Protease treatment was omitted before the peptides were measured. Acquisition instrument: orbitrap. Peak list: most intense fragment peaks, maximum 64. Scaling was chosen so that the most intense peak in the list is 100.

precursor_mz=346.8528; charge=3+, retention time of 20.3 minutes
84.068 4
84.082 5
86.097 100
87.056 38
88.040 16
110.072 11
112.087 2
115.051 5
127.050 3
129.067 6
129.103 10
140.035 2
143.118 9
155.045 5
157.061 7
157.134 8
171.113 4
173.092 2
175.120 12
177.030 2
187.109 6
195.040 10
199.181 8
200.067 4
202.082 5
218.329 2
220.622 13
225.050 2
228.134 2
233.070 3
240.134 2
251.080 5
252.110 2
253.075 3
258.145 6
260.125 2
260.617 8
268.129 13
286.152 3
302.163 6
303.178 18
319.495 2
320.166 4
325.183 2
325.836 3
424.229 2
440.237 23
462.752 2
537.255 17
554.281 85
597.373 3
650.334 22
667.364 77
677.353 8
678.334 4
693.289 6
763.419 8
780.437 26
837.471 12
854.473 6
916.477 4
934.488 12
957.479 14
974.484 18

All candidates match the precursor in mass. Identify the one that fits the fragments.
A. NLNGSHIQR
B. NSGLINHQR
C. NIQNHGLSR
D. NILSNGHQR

Best fit: B
Looking at matched b and y ions, we get 4 for A, 9 for B, 3 for C and 6 for D.

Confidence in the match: 99%
Fragment ions: 86.097: imm(L/I) | 87.056: a1 | 110.072: imm(H) | 112.087: imm(R-NH3) | 143.118: internal GL-CO | 171.113: internal GL | 175.120: y1 | 202.082: b2 | 220.622: y3 2+ | 228.134: internal IN | 240.134: internal SGL-H2O | 252.110: internal NH | 258.145: internal SGL | 286.152: y2-NH3 | 303.178: y2 | 440.237: y3 | 462.752: y8 2+ | 537.255: y4-NH3 | 554.281: y4 | 650.334: y5-NH3 | 667.364: y5 | 763.419: y6-NH3 | 837.471: y7